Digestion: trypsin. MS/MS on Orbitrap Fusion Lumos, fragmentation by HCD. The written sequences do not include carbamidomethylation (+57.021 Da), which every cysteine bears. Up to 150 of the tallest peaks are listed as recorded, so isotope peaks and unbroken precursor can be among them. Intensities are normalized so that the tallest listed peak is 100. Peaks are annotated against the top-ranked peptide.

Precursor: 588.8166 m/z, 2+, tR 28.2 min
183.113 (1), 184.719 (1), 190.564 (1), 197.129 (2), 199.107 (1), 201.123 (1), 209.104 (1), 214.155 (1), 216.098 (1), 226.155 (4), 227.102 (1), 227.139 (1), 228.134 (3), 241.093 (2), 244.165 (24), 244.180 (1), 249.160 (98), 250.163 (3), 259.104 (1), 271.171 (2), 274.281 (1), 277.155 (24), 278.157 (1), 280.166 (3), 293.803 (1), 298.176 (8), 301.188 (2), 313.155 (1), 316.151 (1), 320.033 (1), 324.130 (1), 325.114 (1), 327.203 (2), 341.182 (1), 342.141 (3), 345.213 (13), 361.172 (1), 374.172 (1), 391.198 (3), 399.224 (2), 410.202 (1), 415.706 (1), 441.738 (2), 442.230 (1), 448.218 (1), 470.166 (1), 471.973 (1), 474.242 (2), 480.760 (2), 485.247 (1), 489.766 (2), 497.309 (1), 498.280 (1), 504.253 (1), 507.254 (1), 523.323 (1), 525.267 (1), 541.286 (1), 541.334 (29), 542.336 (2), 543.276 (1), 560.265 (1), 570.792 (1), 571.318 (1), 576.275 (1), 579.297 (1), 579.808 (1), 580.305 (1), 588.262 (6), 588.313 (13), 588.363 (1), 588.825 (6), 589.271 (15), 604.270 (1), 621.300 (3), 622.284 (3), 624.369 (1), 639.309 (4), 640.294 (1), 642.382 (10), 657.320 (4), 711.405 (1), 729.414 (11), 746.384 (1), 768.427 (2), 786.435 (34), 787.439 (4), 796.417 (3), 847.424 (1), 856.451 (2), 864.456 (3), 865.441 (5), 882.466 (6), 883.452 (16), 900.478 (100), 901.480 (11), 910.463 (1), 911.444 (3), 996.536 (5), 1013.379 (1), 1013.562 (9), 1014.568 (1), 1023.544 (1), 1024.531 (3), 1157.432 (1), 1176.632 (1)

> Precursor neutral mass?
It comes to 1175.619 Da, via (m/z − 1.00728) × 2.

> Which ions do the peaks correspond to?
y2 244.165, y3 345.213, y5 541.334, y5(2+) 271.171, y6 642.382, y7 729.414, y8 786.435, y9 900.478, y10 1013.562, b2 277.155, b3 391.198, b4 448.218, y2-H2O 226.155, y2-NH3 227.139, y3-H2O 327.203, y5-H2O 523.323, y6-H2O 624.369, y7-H2O 711.405, y8-H2O 768.427, y9-H2O 882.466, y9-NH3 883.452, y9-H2O(2+) 441.738, y9-NH3(2+) 442.230, y10-NH3 996.536, y10-H2O(2+) 498.280, b3-NH3 374.172, a2 249.160, precursor-H2O(2+) 579.808, precursor-NH3(2+) 580.305, precursor 1176.632, internal VT-H2O 183.113, internal PV 197.129, internal TP 199.107, internal VT 201.123, internal LN 228.134, internal NGS-H2O 241.093, internal NGS 259.104, internal TPV-H2O 280.166, internal TPV 298.176, internal TPVT 399.224, a2+i 250.163, b2+i 278.157, y5+i 542.336, y8+i 787.439, y9+i 901.480, y10+i 1014.568

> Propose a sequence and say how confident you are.
1) YLNGSTPVTPK 99%

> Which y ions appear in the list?
y2, y3, y5, y6, y7, y8, y9 and y10.

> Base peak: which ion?
Ion y9 is the peak at m/z 900.478: the last 9 residues (NGSTPVTPK), charge 1+.

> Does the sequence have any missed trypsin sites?
Zero.